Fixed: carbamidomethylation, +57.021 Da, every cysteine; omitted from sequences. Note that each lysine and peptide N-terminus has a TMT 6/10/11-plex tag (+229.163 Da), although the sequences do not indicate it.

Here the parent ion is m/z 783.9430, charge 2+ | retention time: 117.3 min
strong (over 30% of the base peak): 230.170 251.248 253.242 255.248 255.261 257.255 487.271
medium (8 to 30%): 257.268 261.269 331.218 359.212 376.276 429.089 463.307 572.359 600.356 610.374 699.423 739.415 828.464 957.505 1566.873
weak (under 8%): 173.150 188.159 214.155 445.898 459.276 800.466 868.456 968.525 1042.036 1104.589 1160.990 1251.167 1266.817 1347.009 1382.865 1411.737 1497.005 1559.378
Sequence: EQIVEEFSK
Certainty: 0.99
Elemental formula: C65[13C]8H117N13[15N]2O22; Calculated monoisotopic mass: 1565.8707 Da; Mass error: +0.5 ppm; Share of listed intensity explained: 37%; Bond coverage: 8 of 8; Measured neutral mass: 1565.871 Da; Order not fixed by the main ion series: none
Ions assigned: {"230.17": "cleaved tag", "331.22": "a1", "359.21": "b1", "376.28": "y1", "459.28": "a2", "463.31": "y2", "487.27": "b2", "572.36": "a3", "600.36": "b3", "610.37": "y3", "699.42": "b4", "739.42": "y4", "800.47": "a5", "828.46": "b5", "868.46": "y5", "957.51": "b6", "1104.59": "b7", "1566.87": "prec"}

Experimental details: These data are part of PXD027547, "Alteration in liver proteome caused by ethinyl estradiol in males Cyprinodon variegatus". The specimen is from Cyprinodon variegatus. Recorded for this sample: run type: fraction series; material: liver; sex: male; TMT mix: 5 ethinyl estradiol 100 ng/L pools and 5 solvent control (DMSO) pools; time: 7 days exposure. Enzymatic digestion was performed using trypsin. These spectra were measured on LTQ Orbitrap Elite.